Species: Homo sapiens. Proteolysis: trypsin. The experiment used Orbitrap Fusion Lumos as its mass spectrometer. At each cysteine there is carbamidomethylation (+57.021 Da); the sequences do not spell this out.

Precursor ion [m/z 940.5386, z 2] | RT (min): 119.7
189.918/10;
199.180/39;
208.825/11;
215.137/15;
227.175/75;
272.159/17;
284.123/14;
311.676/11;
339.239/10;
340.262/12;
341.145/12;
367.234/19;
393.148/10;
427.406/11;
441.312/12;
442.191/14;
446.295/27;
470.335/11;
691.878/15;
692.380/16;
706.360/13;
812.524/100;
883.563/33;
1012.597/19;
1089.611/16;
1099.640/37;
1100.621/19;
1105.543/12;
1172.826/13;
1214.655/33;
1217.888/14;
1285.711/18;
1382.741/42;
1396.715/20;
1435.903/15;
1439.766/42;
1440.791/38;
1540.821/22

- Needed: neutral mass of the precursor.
  M = (m/z − 1.00728) × 2 = 1879.063 Da.

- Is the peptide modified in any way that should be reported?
  No reportable modification.

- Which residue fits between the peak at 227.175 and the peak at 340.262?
  The gap comes to 113.087. The residue that fits is leucine or isoleucine (L/I), residue mass 113.084.

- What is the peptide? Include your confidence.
  ILLTGPADSEAPGLVSVIK [very high]

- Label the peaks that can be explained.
  812.524 → y8
227.175 → b2
1439.766 → y15
1382.741 → y14
199.180 → a2
1099.640 → y11
883.563 → y9
1214.655 → y12
446.295 → y4
1540.821 → y16
1012.597 → y10
367.234 → int(PGLV)
1285.711 → y13
272.159 → int(LTG)
692.380 → y14++ isotope
691.878 → y14++
215.137 → int(LT)
284.123 → int(PAD)
441.312 → b4
340.262 → b3
341.145 → int(GPAD)

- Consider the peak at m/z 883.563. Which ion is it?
  The identity of the m/z 883.563 peak is y9: the last 9 residues (APGLVSVIK), charge 1+.

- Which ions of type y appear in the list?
  y4, y8, y9, y10, y11, y12, y13, y14, y15 and y16.

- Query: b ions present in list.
  b2, b3 and b4.